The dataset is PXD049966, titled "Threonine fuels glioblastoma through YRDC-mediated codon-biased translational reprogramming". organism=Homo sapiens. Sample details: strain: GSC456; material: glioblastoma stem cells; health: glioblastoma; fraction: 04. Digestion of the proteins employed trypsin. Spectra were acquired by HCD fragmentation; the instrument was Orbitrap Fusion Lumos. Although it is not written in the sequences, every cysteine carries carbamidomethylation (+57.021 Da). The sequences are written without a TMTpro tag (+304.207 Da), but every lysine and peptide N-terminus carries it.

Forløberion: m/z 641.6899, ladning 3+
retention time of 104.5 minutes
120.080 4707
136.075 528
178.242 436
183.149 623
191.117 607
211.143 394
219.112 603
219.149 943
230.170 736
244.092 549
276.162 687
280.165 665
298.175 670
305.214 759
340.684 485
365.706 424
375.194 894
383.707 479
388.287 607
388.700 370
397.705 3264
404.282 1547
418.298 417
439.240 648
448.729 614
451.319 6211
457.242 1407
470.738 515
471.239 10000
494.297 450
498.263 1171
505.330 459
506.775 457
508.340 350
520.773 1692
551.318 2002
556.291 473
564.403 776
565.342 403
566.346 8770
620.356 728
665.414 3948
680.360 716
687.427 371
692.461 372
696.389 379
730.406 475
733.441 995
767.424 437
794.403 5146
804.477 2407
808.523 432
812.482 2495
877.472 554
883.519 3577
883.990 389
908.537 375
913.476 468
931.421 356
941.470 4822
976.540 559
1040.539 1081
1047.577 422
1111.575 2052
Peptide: VM(ox)ENFVAFVDK
P(correct): 99%
Mods: oxidation on M2
Elemental formula: C76[13C]14H141N15[15N]4O24S
Precursor error: +0.5 ppm
Matched intensity: 58%
Bonds covered: 10 of 10
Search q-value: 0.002
Protein: Albumin (ALB, P02769)
Residues: 570-580
Precursor neutral mass: 1922.048 Da
Cleavage: one end was not made by the enzyme
Order taken from the database: none
Matched peaks: 120.080 is imm(F), 191.117 is int(AF-CO), 219.112 is int(AF), 244.092 is int(EN), 305.214 is cleaved tag, 404.282 is b1, 451.319 is y1, 551.318 is b2, 566.346 is y2, 620.356 is precursor-CH4SO+++, 665.414 is y3, 680.360 is b3, 730.406 is b4-CH4SO, 794.403 is b4, 812.482 is y4, 877.472 is b5-CH4SO, 883.519 is y5, 913.476 is a5, 941.470 is b5, 976.540 is b6-CH4SO, 1040.539 is b6, 1047.577 is b7-CH4SO, 1111.575 is b7